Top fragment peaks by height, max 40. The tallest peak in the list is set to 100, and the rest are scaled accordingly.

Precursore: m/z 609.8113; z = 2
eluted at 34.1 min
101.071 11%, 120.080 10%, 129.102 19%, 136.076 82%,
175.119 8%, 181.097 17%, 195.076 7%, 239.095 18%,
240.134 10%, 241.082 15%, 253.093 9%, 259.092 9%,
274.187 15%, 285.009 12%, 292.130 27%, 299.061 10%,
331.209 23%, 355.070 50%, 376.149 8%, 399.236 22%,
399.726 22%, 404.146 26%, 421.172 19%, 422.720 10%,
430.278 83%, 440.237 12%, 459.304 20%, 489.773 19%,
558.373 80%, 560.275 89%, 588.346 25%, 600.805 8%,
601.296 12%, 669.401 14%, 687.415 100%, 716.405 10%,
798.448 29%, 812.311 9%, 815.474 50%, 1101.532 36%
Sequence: [Gln->pyro-Glu]-QEYQEKGVRV
P(correct): 99%
Runners-up: none close
Modified residues: cyclisation to pyroglutamate on the N-terminus
Bonds covered: 7 of 9
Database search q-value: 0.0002
Species: Homo sapiens
Neutral mass: 1217.608 Da
Order not fixed by the main ion series: Q1-E2, G7-V8
Peak annotations:
274.187,y2
430.278,y4
558.373,y5
687.415,y6
815.474,y7
489.773,y8(2+)
241.082,b2
404.146,b3
1101.532,b9
669.401,y6-H2O
798.448,y7-NH3
399.236,y7-H2O(2+)
399.726,y7-NH3(2+)
376.149,a3
600.805,prec-H2O(2+)
601.296,prec-NH3(2+)
292.130,int YQ
421.172,int EYQ
101.071,immonium Q
136.076,immonium Y

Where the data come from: This one is from Homo sapiens. The peptides were measured without protease digestion. Instrument used: Orbitrap Fusion.